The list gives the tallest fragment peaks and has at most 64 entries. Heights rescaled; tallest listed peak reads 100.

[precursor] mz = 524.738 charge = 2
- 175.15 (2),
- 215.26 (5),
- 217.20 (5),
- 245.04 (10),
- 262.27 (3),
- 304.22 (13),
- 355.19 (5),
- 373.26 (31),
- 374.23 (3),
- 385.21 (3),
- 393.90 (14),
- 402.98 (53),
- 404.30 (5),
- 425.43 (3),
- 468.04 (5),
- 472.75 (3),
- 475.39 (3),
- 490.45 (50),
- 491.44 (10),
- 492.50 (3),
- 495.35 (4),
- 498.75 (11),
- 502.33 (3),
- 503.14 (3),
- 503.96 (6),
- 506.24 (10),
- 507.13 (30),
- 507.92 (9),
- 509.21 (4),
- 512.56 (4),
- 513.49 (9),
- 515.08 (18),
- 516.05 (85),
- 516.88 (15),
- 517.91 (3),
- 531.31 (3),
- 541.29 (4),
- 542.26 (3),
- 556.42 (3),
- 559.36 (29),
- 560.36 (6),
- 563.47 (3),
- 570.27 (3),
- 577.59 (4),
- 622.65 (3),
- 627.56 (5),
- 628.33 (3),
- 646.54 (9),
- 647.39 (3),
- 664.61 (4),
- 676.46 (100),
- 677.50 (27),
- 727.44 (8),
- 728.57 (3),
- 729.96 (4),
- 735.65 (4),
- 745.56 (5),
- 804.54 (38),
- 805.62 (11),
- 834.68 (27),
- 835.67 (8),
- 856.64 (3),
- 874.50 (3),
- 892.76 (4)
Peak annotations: 175.15 (y1) | 217.20 (a2) | 245.04 (b2) | 304.22 (y2) | 355.19 (b3-18) | 373.26 (b3) | 374.23 (b3 iso1) | 393.90 (y6-18^2) | 402.98 (y6^2) | 490.45 (y4) | 491.44 (y4 iso1) | 516.05 (precursor-18^2) | 541.29 (b4-18) | 559.36 (b4) | 560.36 (b4 iso1) | 646.54 (b5) | 647.39 (b5 iso1) | 676.46 (y5) | 677.50 (y5 iso1) | 727.44 (b6-18) | 728.57 (b6-18 iso1) | 745.56 (b6) | 804.54 (y6) | 805.62 (y6 iso1) | 874.50 (b7)
Leading candidate: DEQWSVER
P(correct): 99%
Mods: none
Formula: C44H65N13O17
Monoisotopic mass: 1047.4621 Da
Bonds covered: 6 of 7
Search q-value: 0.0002
Neutral mass: 1047.461 Da
Order not fixed by the main ion series: D1-E2

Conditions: The biological source of the sample is Selaginella moellendorffii. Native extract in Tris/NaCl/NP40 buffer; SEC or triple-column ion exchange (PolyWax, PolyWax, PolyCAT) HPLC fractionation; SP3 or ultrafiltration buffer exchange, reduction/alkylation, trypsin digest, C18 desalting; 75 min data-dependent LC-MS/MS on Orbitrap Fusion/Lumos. Experimental condition: run type: fraction series; material: green tissue; extract: native protein extract, size exclusion chromatography; fraction: SEC fraction 03. Cleaved with trypsin. Tandem mass spectra were obtained on Orbitrap Fusion Lumos. Fragment m/z values are accurate only to about 0.5.